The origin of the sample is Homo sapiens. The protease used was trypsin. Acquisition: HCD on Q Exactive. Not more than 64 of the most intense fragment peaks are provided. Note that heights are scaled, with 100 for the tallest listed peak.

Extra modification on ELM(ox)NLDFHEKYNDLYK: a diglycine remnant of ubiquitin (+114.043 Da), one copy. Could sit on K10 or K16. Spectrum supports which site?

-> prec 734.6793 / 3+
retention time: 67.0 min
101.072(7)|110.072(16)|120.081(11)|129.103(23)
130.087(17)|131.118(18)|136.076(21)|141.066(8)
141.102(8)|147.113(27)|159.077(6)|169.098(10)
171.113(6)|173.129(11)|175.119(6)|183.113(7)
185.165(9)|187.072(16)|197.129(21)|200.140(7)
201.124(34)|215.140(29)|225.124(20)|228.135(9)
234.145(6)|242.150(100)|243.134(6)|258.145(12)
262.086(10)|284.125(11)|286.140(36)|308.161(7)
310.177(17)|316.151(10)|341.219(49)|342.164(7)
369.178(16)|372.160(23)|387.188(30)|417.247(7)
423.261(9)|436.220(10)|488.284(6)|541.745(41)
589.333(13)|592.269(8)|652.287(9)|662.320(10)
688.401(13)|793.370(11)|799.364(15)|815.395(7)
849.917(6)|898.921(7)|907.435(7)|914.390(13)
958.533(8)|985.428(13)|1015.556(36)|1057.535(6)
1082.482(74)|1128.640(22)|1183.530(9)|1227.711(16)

For y_1 at 147.113, y_2 at 310.177 and y_3 at 423.261, K10 gives a match and placement on K16 gives none. The modified residue is K10: ELM(ox)NLDFHEK(gg)YNDLYK.

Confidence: 0.99
Ion assignments:
Imm-H 110.072
Imm-F 120.081
y_1-H2O 129.103
y_1-NH3 130.087
Imm-Y 136.076
y_1 147.113
a_2 215.140
b_2-H2O 225.124
b_2 243.134
y_2 310.177
b_3-H2O 372.160
y_3 423.261
y_9++ 662.320
y_11++ 793.370
y_6 815.395
y_12++ 849.917
y_7 1057.535